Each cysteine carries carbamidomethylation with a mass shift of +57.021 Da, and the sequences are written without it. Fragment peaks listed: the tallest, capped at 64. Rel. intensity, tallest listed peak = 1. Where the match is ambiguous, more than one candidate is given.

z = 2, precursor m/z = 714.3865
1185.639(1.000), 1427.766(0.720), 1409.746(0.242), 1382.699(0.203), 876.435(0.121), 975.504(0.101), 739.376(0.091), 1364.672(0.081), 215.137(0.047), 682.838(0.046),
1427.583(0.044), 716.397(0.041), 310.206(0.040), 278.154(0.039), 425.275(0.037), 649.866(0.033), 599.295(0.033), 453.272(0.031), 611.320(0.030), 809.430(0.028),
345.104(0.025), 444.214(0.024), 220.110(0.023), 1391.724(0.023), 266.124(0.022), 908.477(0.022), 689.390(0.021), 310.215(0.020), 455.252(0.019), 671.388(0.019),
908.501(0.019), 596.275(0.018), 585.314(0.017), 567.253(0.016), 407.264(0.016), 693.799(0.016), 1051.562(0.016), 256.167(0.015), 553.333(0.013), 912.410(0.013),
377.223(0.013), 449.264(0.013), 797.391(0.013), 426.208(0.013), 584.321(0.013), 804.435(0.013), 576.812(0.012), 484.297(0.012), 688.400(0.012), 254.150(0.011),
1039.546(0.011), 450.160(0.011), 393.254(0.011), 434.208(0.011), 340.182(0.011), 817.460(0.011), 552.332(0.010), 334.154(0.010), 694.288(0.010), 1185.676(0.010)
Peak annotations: 278.15 [y2] | 377.22 [y3] | 611.32 [y5] | 739.38 [y6] | 876.44 [y7] | 975.50 [y8] | 1185.64 [y10] | 649.87 [y11++] | 340.18 [b3] | 453.27 [b4] | 552.33 [b5] | 689.39 [b6] | 817.46 [b7] | 1051.56 [b9] | 671.39 [b6-H2O] | 215.14 [a2] | 425.28 [a4] | 1427.77 [p] | 266.12 [int(HQ)]
Candidates:
- ELPLVHQYAVMK | almost certain, 99%
Chemical formula: C66H106N16O17S | Calculated mass: 1426.7643 Da | Intensity explained: 66% | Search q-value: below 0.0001 | Species: Akkermansia muciniphila | Order not shown by the fragments: Y8-A9, M11-K12

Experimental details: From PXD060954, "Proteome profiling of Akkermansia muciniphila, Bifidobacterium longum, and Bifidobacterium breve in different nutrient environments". The sample was taken from Akkermansia muciniphila ATCC BAA-835. Recorded for this sample: strain: ATCC BAA-835; treatment: monoculture; medium: BHI base medium; material: cell pellet; time: 24 h. The peptides result from digestion with trypsin. Recorded on timsTOF Pro.